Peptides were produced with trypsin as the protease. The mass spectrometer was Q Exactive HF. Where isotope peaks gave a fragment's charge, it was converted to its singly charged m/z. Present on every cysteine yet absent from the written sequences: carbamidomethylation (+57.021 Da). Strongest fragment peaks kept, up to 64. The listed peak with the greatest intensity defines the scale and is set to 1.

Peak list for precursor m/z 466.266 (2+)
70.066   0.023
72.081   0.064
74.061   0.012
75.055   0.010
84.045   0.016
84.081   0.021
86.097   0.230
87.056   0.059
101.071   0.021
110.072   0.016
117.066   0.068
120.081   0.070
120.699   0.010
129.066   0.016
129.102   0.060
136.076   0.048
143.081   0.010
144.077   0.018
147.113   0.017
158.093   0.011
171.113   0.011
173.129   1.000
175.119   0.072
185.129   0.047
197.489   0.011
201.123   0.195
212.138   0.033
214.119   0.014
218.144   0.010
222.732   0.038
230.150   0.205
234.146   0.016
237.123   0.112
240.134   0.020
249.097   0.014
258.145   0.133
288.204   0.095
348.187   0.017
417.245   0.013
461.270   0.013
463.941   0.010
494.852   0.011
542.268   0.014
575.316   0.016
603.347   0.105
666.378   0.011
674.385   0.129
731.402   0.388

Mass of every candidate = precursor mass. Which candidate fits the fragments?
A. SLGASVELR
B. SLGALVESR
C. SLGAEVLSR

Answer: A

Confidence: high
Fragment annotation: 175.119 = y1+ | 288.204 = y2+ | 417.245 = y3+ | 603.347 = y5+ | 674.385 = y6+ | 731.402 = y7+ | 201.123 = b2+ | 258.145 = b3+ | 158.093 = y1-NH3+ | 240.134 = b3-H2O+ | 173.129 = a2+ | 230.150 = a3+ | 101.071 = internal-GA-CO | 129.066 = internal-GA | 171.113 = internal-LG | 72.081 = imm(V) | 84.045 = imm(E-H2O) | 86.097 = imm(L/I)